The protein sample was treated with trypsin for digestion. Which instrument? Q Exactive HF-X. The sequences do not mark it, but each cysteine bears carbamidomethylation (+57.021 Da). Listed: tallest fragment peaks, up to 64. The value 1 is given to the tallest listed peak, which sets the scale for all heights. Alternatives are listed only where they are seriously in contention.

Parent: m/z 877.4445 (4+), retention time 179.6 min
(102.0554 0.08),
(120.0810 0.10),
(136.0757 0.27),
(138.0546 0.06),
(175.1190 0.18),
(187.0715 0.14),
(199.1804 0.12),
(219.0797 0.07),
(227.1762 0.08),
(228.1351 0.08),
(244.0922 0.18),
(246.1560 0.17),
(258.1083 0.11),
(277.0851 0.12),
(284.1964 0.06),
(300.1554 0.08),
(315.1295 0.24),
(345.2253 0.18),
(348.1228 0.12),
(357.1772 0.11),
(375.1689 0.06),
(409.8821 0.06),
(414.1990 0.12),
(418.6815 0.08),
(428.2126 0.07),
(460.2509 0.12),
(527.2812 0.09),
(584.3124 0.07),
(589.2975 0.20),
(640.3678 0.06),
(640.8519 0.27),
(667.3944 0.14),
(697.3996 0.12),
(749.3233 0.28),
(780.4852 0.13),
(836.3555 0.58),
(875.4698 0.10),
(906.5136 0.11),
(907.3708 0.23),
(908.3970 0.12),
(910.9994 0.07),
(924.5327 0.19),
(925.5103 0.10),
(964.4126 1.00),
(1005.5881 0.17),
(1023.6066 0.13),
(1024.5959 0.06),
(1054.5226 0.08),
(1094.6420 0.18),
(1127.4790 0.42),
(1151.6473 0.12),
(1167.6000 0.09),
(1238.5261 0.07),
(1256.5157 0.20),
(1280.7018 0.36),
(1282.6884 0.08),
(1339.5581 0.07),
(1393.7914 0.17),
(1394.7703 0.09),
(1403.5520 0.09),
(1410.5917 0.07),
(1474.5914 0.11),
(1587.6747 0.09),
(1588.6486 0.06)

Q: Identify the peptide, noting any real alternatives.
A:
- ILGVHFIGSVAGELINEAVLAM[Oxidation]EYGASCEDVAR (0.90)

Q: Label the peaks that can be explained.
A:
- immonium E, 102.06
- immonium F, 120.08
- immonium Y, 136.08
- y1, 175.12
- GE internal, 187.07
- a2, 199.18
- AM[Oxidation] internal, 219.08
- b2, 227.18
- IN internal, 228.14
- NE internal, 244.09
- y2, 246.16
- AGE internal, 258.11
- M[Oxidation]E internal, 277.09
- b3, 284.20
- GEL internal, 300.16
- NEA internal, 315.13
- y3, 345.23
- AM[Oxidation]E internal, 348.12
- INE internal, 357.18
- y6 2+, 375.17
- NEAV internal, 414.20
- y7 2+, 418.68
- INEA internal, 428.21
- y4, 460.25
- y5, 589.30
- b13 2+, 640.85
- b6, 667.39
- b14 2+, 697.40
- y6, 749.32
- b7, 780.49
- y7, 836.36
- b17 2+, 875.47
- b9-H2O, 906.51
- b18 2+, 911.00
- b9, 924.53
- y9, 964.41
- b10-H2O, 1005.59
- b10, 1023.61
- b11, 1094.64
- y10, 1127.48
- b12, 1151.65
- y11-H2O, 1238.53
- y11, 1256.52
- b13, 1280.70
- y12-CH4SO, 1339.56
- b14, 1393.79
- y12, 1403.55
- y13-CH4SO, 1410.59
- y13, 1474.59
- y14, 1587.67

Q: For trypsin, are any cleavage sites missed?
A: None were missed.

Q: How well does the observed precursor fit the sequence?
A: Computed m/z 877.4378, giving +7.6 ppm error.

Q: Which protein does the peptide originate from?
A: Dihydrolipoyl dehydrogenase (DPMN_117738, A0A9D4GJK4, Dreissena polymorpha), residues 447 to 479.

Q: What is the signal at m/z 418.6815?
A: m/z 418.6815 is due to y7 2+, that is, the last 7 residues (SCEDVAR), charge 2+.